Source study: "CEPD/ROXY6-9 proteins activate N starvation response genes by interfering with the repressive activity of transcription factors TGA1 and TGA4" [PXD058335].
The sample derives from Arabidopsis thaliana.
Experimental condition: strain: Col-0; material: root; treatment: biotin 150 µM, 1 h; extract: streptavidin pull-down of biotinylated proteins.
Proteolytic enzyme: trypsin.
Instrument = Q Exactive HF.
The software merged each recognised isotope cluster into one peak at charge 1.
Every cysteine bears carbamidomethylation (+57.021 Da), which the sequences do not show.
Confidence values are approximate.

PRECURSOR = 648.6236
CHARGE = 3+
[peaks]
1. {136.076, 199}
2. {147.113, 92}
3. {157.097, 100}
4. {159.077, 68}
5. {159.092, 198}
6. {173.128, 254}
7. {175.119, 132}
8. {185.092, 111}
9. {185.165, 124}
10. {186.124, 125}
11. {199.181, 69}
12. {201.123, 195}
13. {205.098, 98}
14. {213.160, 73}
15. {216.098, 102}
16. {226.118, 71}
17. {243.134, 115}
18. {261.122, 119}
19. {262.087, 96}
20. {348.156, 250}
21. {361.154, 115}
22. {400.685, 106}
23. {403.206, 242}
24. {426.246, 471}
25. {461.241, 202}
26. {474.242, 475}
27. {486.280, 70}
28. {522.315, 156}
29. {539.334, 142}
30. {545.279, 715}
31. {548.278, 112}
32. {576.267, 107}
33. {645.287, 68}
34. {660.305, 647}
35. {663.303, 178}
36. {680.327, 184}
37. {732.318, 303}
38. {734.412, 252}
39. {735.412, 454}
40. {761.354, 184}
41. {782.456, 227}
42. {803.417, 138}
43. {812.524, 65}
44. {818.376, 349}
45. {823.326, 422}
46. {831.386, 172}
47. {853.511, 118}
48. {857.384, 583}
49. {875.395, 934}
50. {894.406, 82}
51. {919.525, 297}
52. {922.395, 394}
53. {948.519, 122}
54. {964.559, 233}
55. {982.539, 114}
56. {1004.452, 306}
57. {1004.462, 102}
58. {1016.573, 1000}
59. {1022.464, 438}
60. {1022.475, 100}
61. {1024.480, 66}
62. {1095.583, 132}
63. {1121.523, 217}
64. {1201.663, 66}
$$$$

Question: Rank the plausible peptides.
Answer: SPYLSDCVFGGTDAANNR, probability 99%

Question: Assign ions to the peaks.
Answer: 136.076 [imm Y], 157.097 [a2], 159.077 [internal GT], 173.128 [internal LS-CO], 175.119 [y1], 185.092 [b2], 201.123 [internal LS], 205.098 [internal FG], 216.098 [internal GGT], 261.122 [internal PY], 348.156 [b3], 400.685 [y8-H2O++], 403.206 [y3], 461.241 [b4], 474.242 [y4], 545.279 [y5], 576.267 [internal PYLSD], 645.287 [b6-H2O], 660.305 [y6], 663.303 [b6], 761.354 [y7], 818.376 [y8], 823.326 [b7], 857.384 [y9-H2O], 875.395 [y9], 894.406 [a8], 922.395 [b8], 1004.452 [y10-H2O], 1022.464 [y10], 1121.523 [y11]